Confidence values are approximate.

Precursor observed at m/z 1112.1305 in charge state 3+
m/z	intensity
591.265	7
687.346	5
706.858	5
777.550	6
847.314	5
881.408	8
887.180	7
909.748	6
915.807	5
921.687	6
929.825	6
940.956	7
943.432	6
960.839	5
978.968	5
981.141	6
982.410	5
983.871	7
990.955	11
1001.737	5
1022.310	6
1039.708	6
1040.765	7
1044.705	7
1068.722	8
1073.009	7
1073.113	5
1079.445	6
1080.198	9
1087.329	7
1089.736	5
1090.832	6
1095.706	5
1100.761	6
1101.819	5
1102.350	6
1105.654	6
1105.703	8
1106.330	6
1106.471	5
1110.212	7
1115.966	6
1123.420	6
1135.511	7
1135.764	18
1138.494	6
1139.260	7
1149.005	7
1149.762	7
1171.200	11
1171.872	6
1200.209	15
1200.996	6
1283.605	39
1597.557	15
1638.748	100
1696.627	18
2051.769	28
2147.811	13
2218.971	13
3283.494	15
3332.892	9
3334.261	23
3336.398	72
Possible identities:
  ELDEHELDY[Phospho]DEEVPEEPAPAVQEDEAEK - about even, 60%
Precursor neutral mass: 3333.370 Da
Marked peaks: 591.27 [y5], 1283.61 [y12], 1597.56 [b12], 1638.75 [y15], 1696.63 [b13], 2051.77 [b16]

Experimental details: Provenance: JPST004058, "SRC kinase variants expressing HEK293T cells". The sample was obtained from Homo sapiens. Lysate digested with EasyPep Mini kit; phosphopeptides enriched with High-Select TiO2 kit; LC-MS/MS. Experimental condition: strain: HEK293T; material: cell lysate; extract: TiO2 phosphopeptide enrichment. Protease for the digest: trypsin.